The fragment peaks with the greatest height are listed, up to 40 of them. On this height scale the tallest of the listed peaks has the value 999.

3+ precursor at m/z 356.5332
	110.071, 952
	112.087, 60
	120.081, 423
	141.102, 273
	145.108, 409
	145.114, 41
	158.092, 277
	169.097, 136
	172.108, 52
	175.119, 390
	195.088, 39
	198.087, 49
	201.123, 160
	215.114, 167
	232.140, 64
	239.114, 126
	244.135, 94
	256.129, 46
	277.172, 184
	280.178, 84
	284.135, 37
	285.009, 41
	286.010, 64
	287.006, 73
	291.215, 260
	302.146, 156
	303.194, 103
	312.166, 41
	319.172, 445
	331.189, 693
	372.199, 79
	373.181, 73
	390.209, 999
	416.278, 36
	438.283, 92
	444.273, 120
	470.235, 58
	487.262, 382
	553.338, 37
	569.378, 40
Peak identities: 175.119: y1; 232.140: y2; 319.172: y3; 390.209: y4; 487.262: y5; 244.135: y5^2; 331.189: b1; 444.273: b2; 158.092: y1-17; 215.114: y2-17; 302.146: y3-17; 372.199: y4-18; 373.181: y4-17; 470.235: y5-17; 303.194: a1; 416.278: a2; 553.338: a3; 141.102: int PA-28; 169.097: int PA; 256.129: int PAS; 110.071: imm. H; 112.087: imm. R-17; 145.108: tag ion
Leading candidate: (itraq4)-WIHPASGR [0.99]
Modifications: an iTRAQ 4-plex tag on the N-terminus | Elemental formula: C46[13C]3H74N15[15N]O11 | Mass error: -1.5 ppm | Bonds covered: 7 of 7 | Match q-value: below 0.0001 | Protein: GTP:AMP phosphotransferase AK3, mitochondrial (Ak3, Q9WTP7) | Protein positions: 129-136 | Observed mass: 1066.578 Da | Order taken from the database: none

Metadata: Organism of origin: Mus musculus. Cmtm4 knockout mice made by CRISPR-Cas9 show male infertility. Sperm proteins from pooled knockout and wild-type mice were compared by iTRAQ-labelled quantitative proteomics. Recorded for this sample: material: sperm; itraq mix: Cmtm4 knockout and wild type. For digestion, trypsin was used. The spectra were recorded on Q Exactive.